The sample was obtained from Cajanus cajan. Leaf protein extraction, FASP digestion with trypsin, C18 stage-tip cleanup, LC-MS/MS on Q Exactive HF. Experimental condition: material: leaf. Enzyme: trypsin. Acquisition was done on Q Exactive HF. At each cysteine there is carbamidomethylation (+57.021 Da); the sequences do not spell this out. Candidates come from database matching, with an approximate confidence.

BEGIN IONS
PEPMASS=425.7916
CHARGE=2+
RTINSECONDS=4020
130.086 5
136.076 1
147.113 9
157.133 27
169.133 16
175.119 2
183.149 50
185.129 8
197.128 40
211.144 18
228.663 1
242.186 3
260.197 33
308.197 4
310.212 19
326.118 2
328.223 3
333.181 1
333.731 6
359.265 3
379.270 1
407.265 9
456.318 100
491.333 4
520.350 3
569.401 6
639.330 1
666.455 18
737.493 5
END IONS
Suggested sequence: IAPIPVIK (99%)
Modified residues: none
Elemental formula: C42H75N9O9
Calculated monoisotopic mass: 849.5688 Da
Share of listed intensity explained: 96%
Protein: Lipoxygenase (KK1_013810, A0A151SUB3)
Taxon: Cajanus cajan
Explained peaks: 130.086 y1-NH3 | 147.113 y1 | 157.133 a2 | 169.133 PV-CO internal | 183.149 PI-CO internal | 185.129 b2 | 197.128 PV internal | 211.144 PI internal | 228.663 y4²⁺ | 242.186 y2-H2O | 260.197 y2 | 308.197 PIP internal | 310.212 IPV internal | 333.731 y6²⁺ | 359.265 y3 | 407.265 PIPV internal | 456.318 y4 | 520.350 PIPVI internal | 569.401 y5 | 666.455 y6 | 737.493 y7